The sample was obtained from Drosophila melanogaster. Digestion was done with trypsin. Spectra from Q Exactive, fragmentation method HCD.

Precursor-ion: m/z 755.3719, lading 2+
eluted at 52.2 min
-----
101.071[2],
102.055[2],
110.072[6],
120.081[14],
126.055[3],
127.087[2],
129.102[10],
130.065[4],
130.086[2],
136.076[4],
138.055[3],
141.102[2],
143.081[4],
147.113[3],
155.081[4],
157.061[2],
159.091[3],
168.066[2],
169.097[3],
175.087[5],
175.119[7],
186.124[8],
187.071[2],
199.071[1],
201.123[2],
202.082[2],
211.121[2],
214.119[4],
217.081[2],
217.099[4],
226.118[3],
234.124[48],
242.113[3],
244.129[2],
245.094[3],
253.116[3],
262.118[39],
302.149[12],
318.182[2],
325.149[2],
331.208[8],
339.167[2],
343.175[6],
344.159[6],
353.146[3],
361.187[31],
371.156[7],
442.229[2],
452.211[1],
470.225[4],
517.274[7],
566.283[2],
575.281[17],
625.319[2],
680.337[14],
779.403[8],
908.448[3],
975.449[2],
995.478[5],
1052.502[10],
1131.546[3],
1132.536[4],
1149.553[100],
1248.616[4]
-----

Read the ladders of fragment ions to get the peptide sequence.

Precursor (2+) at m/z 755.3719: neutral mass 1508.729 Da.

From a start of water plus a proton (19.018), the y ions read from the C-terminal end:
y1 175.119: +156.101 = R
y(n) 331.208: +156.089 = a gap consistent with R, or G + V
y(n) 517.274: +186.066 = a gap consistent with W, or A + D, or E + G
y(n) 680.337: +163.063 = Y
y(n) 779.403: +99.066 = V
y(n) 908.448: +129.045 = E
y(n) 995.478: +87.030 = S
y(n) 1052.502: +57.024 = G
y(n) 1149.553: +97.051 = P
y(n) 1248.616: +99.063 = V
Going from the last y ion to the whole peptide (MH+): 261.12 = a gap consistent with F + N

b ions: N-terminus first, starting mass one proton (1.007):
b2 262.118: +261.111 = a gap consistent with F + N
b3 361.187: +99.069 = V

Result: [261.111]VPGSEVY[186.066][156.089]R, incomplete where a mass is shown.

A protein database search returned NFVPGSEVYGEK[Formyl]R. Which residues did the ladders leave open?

The gap of 261.111 is NF, calculated 261.111.
The gap of 186.066 is GE, calculated 186.064.
The gap of 156.089 is K[Formyl], calculated 156.090.
The peptide's calculated mass is 1508.726 Da.

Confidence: 0.90
Annotation:
| m/z | ion |
|---|---|
| 1149.553 | y(10) |
| 234.124 | a(2) |
| 262.118 | b(2) |
| 361.187 | b(3) |
| 575.281 | y(10)^2 |
| 680.337 | y(5) |
| 120.081 | F immonium |
| 1052.502 | y(9) |
| 331.208 | y(2) |
| 779.403 | y(6) |
| 517.274 | y(4) |
| 175.119 | y(1) |
| 371.156 | PGSE internal |
| 344.159 | b(3)-NH3 |
| 343.175 | b(3)-H2O |
| 995.478 | y(8) |
| 155.081 | PG internal |
| 136.076 | Y immonium |
| 1132.536 | y(10)-NH3 |
| 1248.616 | y(11) |
| 470.225 | PGSEV internal |
| 908.448 | y(7) |
| 242.113 | PGS internal |
| 1131.546 | y(10)-H2O |
| 245.094 | b(2)-NH3 |
| 127.087 | PG-CO internal |
| 102.055 | E immonium |
| 217.081 | SE internal |
| 187.071 | GE internal |
| 975.449 | b(9)-H2O |
| 199.071 | SE-H2O internal |